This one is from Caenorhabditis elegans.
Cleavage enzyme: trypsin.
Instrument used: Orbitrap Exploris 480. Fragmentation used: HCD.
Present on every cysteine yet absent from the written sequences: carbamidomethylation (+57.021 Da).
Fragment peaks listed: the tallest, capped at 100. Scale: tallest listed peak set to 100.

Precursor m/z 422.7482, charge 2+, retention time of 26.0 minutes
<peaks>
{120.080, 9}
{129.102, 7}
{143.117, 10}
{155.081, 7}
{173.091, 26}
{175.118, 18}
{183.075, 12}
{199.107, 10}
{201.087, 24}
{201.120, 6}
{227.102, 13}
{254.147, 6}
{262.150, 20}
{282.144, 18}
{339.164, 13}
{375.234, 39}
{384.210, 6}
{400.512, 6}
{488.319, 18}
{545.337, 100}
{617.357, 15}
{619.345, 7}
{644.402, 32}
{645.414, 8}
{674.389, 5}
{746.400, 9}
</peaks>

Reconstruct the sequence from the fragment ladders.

A neutral mass of 843.482 Da follows from the precursor at m/z 422.7482 with charge 2+.

y ladder, read from the C-terminal end, beginning with water plus a proton (19.018):
y1 175.118: +156.100 = R
y2 262.150: +87.032 = S
y3 375.234: +113.084 = L/I
y4 488.319: +113.085 = L/I
y5 545.337: +57.018 = G
y6 644.402: +99.065 = V
Gap between the last y ion and the whole peptide (MH+): 200.09 = a gap that may be A + E (this step gives no order)

Partial sequence: [200.09]VGLLSR. I and L are not distinguished.

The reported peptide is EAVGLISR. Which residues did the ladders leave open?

200.09 = EA (calculated 200.080)
Peptide mass: 843.481 Da (calculated).

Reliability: 99%
Interpreted peaks: y1 = 175.118 | y2 = 262.150 | y3 = 375.234 | y4 = 488.319 | y5 = 545.337 | y6 = 644.402 | b2 = 201.087 | b2-H2O = 183.075 | b3-H2O = 282.144 | b4-H2O = 339.164 | a2 = 173.091